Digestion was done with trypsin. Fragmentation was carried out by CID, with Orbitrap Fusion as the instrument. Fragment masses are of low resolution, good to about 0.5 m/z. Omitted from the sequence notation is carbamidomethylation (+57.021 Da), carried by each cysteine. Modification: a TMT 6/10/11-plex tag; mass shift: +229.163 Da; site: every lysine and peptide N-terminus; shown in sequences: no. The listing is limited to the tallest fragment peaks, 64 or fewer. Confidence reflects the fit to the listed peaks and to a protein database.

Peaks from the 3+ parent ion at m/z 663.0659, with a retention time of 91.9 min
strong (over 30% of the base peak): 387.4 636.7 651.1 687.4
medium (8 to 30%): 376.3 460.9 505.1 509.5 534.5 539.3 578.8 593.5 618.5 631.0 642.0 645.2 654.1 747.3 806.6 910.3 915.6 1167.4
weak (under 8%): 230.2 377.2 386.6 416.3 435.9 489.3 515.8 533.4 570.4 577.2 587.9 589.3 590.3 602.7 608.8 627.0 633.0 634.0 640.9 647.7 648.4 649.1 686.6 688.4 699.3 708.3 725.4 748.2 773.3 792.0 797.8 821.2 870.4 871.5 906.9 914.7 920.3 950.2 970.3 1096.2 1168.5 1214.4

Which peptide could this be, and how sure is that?
AKDFPPADPTIK
Estimated confidence: 99%

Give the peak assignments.
376.3: y1+
377.2: y1+ M+1
387.4: b3++
460.9: b4++
489.3: y2+
509.5: b5++
534.5: y8++
590.3: y3+
593.5: b7++
642.0: b8-H2O++
651.1: b8++
687.4: y4+
688.4: y4+ M+1
699.3: b9++
806.6: b11++